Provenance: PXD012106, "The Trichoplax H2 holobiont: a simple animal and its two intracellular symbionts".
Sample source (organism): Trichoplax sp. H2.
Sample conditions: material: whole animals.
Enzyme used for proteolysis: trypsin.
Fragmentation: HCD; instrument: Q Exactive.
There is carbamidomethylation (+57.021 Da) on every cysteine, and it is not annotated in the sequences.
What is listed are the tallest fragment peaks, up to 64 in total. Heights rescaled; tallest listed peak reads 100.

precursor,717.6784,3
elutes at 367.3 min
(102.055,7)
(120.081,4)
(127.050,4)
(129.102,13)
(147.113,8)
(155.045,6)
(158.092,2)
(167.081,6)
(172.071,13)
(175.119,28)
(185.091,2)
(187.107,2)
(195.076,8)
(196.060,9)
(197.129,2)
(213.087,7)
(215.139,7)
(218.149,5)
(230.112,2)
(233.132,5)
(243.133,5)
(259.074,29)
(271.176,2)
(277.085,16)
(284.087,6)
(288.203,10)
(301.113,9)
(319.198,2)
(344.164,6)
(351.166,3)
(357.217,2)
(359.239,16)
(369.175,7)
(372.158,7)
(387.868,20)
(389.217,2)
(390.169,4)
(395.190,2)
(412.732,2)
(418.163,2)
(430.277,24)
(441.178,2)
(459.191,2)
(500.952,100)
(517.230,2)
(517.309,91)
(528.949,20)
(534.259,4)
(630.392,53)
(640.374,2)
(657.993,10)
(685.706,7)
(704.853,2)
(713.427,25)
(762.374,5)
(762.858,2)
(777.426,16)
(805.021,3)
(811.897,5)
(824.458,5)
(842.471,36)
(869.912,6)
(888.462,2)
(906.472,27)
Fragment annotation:
147.113: y1 +K
218.149: y2 +A
319.198: y3 +T
534.259: y9^2+
704.853: y12^2+ +IID
762.374: y13^2+ +D
811.897: y14^2+ +V
172.071: b2 +GN
301.113: b3 +E
129.102: y1-H2O
155.045: b2-NH3
284.087: b3-NH3
102.055: imm E
120.081: imm F
Match: GNELDVDIIDNRDDTFTAK (highly likely)
Formula: C90H143N25O36
Precursor error: +0.3 ppm
Bonds covered: 9 of 18
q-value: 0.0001
Source protein: Calponin-homology (CH) domain-containing protein (TRIADDRAFT_62084, B3SCS9)
Location: 729-747
Measured neutral mass: 2150.013 Da